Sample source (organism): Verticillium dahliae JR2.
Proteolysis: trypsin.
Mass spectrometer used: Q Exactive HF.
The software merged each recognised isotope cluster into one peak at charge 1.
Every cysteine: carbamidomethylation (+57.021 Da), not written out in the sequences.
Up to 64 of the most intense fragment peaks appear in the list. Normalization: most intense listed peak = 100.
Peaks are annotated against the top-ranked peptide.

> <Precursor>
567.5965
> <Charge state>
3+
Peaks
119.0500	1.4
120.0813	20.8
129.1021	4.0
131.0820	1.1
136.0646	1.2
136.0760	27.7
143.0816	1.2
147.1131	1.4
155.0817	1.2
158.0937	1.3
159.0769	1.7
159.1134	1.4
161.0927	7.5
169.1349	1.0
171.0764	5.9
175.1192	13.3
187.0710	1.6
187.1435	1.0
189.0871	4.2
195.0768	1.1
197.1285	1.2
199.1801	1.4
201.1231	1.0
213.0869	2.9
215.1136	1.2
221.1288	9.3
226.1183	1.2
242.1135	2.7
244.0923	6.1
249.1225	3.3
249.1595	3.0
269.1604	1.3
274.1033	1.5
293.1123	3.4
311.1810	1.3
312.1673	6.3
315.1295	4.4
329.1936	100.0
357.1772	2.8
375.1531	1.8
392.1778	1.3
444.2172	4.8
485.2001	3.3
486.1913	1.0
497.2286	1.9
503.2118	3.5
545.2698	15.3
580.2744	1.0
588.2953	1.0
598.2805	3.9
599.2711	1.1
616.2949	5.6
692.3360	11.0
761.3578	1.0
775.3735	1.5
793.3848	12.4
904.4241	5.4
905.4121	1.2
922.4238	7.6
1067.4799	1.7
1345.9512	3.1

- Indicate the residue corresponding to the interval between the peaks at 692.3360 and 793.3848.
  The two peaks differ by 101.0488; this matches threonine (T), residue mass 101.0477.

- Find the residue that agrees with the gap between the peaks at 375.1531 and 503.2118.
  Peak-to-peak difference 128.0587; matches glutamine (Q), residue mass 128.0586.

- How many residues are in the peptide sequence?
  It contains 15 residues.

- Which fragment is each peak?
  y3	329.19
imm. Y	136.08
imm. F	120.08
y5	545.27
y1	175.12
y7	793.38
y6	692.34
internal-TF-CO	221.13
y8	922.42
a2	161.09
y3-NH3	312.17
internal-DQ	244.09
b2-H2O	171.08
b6	616.29
y8-H2O	904.42
y4	444.22
internal-ADQ	315.13
b2	189.09
b6-H2O	598.28
b5	503.21
internal-YE	293.11
internal-TF	249.12
b5-H2O	485.20
internal-DP	213.09
internal-DQL	357.18
b3-H2O	242.11
b4	375.15
y9-H2O	1067.48
internal-SA	159.08
internal-AD	187.07
y7-H2O	775.37
internal-SAD	274.10
y1-NH3	158.09
y3-H2O	311.18
internal-PG	155.08
y2-NH3	215.11
internal-SA-CO	131.08
b6-NH3	599.27
a6	588.30

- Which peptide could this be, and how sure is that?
  TSADQLYETFTDPGR
Assignment confidence: high

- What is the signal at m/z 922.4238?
  At m/z 922.4238 the ion is y8, which denotes the last 8 residues (ETFTDPGR), charge 1+.

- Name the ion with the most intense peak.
  The peak at m/z 329.1936 is the ion y3, which here means the last 3 residues (PGR), charge 1+.

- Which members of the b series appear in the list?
  b2, b4, b5 and b6.